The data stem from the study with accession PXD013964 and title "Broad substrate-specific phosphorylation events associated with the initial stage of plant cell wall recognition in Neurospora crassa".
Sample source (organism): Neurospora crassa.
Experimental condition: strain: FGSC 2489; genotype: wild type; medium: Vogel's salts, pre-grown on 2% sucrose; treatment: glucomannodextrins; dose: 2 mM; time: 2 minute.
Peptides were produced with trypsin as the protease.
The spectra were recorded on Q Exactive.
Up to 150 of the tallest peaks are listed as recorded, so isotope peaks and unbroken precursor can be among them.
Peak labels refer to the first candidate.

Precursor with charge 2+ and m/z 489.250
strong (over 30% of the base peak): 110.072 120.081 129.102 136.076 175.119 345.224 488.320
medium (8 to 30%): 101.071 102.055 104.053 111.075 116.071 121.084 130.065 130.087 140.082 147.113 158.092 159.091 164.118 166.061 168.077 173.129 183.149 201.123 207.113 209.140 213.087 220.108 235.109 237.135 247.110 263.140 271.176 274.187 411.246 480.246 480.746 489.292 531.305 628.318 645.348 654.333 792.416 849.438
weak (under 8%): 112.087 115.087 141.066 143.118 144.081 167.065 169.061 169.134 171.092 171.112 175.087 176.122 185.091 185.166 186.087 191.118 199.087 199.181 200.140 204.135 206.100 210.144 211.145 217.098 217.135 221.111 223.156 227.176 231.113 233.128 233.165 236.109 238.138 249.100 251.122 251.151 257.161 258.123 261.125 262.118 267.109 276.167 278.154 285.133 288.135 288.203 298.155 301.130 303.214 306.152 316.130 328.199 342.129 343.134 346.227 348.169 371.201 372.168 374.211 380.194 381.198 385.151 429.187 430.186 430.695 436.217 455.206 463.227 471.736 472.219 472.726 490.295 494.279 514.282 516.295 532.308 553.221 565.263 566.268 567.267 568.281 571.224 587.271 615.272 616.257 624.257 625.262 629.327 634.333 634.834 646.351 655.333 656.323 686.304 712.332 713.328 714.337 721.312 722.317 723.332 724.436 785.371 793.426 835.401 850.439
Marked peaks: 175.119 (y1 +R) | 274.187 (y2 +V) | 345.224 (y3 +A) | 531.305 (y4 +W) | 645.348 (y5 +N) | 792.416 (y6 +F) | 849.438 (y7 +G) | 186.087 (b2 +QG) | 257.161 (y2-NH3) | 328.199 (y3-NH3) | 514.282 (y4-NH3) | 628.318 (y5-NH3) | 168.077 (b2-H2O) | 169.061 (b2-NH3) | 316.130 (b3-NH3) | 429.187 (b4-H2O) | 615.272 (b5-H2O) | 616.257 (b5-NH3) | 686.304 (b6-H2O) | 785.371 (b7-H2O) | 101.071 (a1) | 158.092 (a2) | 480.246 (precursor-H2O²⁺) | 372.168 (int. NWA) | 112.087 (imm R-NH3) | 120.081 (imm F) | 159.091 (imm W) | 121.084 (imm F 13C) | 176.122 (y1 13C) | 346.227 (y3 13C) | 480.746 (precursor-H2O²⁺ 13C) | 532.308 (y4 13C) | 629.327 (y5-NH3 13C) | 646.351 (y5 13C) | 793.426 (y6 13C) | 850.439 (y7 13C)
ID: QGFNWAVR
Confidence: 0.99
Mods: none; Molecular formula: C45H64N14O11; Theoretical neutral mass: 976.4879 Da; Share of listed intensity explained: 36%; Bonds covered: 7 of 7; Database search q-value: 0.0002; From protein: U5 small nuclear ribonucleoprotein component (NCU02572, Q7SHP3); Location: 783-790; Taxon: Neurospora crassa; Observed mass: 976.485 Da